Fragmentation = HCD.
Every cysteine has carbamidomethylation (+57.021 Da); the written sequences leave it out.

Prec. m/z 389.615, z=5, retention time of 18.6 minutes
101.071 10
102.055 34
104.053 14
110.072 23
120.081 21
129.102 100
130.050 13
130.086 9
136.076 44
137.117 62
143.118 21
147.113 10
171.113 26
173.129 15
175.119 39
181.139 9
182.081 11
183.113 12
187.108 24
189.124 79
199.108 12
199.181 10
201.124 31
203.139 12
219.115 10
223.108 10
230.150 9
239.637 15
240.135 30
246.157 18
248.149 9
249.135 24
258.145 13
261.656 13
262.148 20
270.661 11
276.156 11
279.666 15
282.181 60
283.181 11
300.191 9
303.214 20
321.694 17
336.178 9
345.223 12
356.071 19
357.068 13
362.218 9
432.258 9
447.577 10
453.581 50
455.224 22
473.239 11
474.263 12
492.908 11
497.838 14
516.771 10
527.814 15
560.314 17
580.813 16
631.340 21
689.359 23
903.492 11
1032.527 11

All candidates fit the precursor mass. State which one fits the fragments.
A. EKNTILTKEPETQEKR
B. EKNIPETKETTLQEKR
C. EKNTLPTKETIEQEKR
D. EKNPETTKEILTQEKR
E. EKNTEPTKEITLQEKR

Answer: C

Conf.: high
Marked peaks: y11(3+) (453.58), y1 (175.12), a1 (102.06), b2-H2O (240.14), y5 (689.36), b4-H2O (455.22), y10(2+) (631.34), y2 (303.21), y4 (560.31), y9(2+) (580.81), b2 (258.15), y7 (903.49), y8 (1032.53), b4 (473.24), y8(2+) (516.77), Imm-Q (101.07), a2 (230.15), y3 (432.26), y5-H2O(2+) (336.18)